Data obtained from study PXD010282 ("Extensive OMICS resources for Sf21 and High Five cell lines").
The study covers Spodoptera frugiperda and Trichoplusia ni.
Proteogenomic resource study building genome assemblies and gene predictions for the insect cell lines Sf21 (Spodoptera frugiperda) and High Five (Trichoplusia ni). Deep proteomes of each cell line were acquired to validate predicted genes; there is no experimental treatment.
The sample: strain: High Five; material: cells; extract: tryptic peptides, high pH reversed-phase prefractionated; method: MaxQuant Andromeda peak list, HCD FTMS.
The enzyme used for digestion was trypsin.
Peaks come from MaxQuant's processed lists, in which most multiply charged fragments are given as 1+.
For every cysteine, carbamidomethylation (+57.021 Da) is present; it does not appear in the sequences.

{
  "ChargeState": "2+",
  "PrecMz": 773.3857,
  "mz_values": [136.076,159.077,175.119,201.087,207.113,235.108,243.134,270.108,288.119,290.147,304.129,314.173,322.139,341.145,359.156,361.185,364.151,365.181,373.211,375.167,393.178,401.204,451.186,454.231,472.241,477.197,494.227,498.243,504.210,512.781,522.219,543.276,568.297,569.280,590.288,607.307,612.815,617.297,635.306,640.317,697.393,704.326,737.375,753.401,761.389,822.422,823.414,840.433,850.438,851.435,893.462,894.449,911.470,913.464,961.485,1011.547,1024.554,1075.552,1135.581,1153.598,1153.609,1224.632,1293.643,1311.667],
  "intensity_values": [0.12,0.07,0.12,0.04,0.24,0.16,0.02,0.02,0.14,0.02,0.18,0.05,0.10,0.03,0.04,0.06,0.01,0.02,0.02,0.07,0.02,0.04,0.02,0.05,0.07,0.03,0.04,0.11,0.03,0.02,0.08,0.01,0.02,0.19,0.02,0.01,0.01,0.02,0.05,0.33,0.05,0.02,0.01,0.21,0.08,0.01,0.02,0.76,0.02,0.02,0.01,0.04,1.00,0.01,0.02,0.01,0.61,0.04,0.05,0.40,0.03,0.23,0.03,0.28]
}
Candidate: AYSAELASLAAHADR
How sure: confident
Runners-up: -
Modified residues: none
Calculated mass: 1544.7583 Da
Intensity explained: 91%
Cleavages seen: 13 of 14
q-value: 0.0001
Protein: Spectrin beta chain, non-erythrocytic 1 isoform X1 (LOC113507246, A0A7E5WZP3)
Protein positions: 803-817
Species: Trichoplusia ni
Fragment ions:
136.076: immonium Y
159.077: int. SA
175.119: y1
201.087: int. AE
207.113: a2
235.108: b2
243.134: int. EL
270.108: int. SAE-H2O
288.119: int. SAE
290.147: y2
304.129: b3-H2O
314.173: int. AEL
322.139: b3
361.185: y3
365.181: a4
375.167: b4-H2O
393.178: b4
401.204: int. SAEL
451.186: int. YSAE
494.227: a5
498.243: y4
504.210: b5-H2O
512.781: y10++
522.219: b5
568.297: y11-H2O++
569.280: y5
607.307: a6
612.815: y12++
617.297: b6-H2O
635.306: b6
640.317: y6
753.401: y7
822.422: y8-H2O
823.414: y8-NH3
840.433: y8
893.462: y9-H2O
894.449: y9-NH3
911.470: y9
1024.554: y10
1135.581: y11-H2O
1153.598: y11
1224.632: y12
1311.667: y13